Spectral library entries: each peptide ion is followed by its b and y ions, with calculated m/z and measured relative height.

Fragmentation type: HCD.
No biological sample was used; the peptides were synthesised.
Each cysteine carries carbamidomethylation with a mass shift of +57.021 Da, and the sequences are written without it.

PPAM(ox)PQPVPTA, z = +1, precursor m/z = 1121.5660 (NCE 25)
288.1554=8 <y3>
413.1853=31 <b4>
484.2766=15 <y5>
510.2381=4 <b5>
638.2966=58 <b6>
709.3879=51 <y7>
834.4178=100 <b8>
856.4233=5 <y8>
927.4604=6 <y9>
1024.5132=9 <y10>
1032.5183=11 <b10>

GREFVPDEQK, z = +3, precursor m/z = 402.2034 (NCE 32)
147.1128=33 <y1>
214.1299=9 <b2>
275.1714=15 <y2>
308.6505=31 <y5(2+)>
343.1725=43 <b3>
404.2140=11 <y3>
490.2408=100 <b4>
519.2409=26 <y4>
589.3093=18 <b5>
616.2937=60 <y5>

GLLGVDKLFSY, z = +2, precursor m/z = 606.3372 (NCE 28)
171.1128=34 <b2>
182.0812=40 <y1>
269.1132=58 <y2>
284.1969=18 <b3>
341.2183=14 <b4>
416.1816=6 <y3>
436.2316=3 <y7(2+)>
440.2867=9 <b5>
472.2842=1 <b9(2+)>
515.8002=1 <b10(2+)>
521.2844=28 <y9(2+)>
529.2657=2 <y4>
555.3137=3 <b6>
657.3607=7 <y5>
683.4086=4 <b7>
772.3876=47 <y6>
796.4927=20 <b8>
871.4560=22 <y7>
928.4775=100 <y8>
943.5612=41 <b9>
1030.5931=19 <b10>
1041.5615=26 <y9>

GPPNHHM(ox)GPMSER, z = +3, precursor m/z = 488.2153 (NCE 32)
155.0815=29 <b2>
175.1190=8 <y1>
252.1343=1 <b3>
310.1471=1 <y5(2+)>
320.6512=1 <b6(2+)>
366.1772=1 <b4>
391.1936=4 <y3>
412.1755=2 <y7(2+)>
480.7049=11 <y8(2+)>
503.2361=1 <b5>
522.2341=1 <y4>
549.2344=21 <y9(2+)>
580.2422=2 <b11(2+)>
606.2559=11 <y10(2+)>
619.2868=4 <y5>
640.2950=3 <b6>
654.7822=100 <y11(2+)>
676.3083=9 <y6>
823.3437=18 <y7>
960.4026=16 <y8>
1097.4615=3 <y9>

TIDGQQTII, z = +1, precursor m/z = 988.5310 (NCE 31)
215.1390=100 <b2>
245.1860=15 <y2>
330.1660=54 <b3>
387.1874=21 <b4>
474.2922=14 <y4>
515.2460=68 <b5>
643.3046=60 <b6>
744.3522=59 <b7>
857.4363=10 <b8>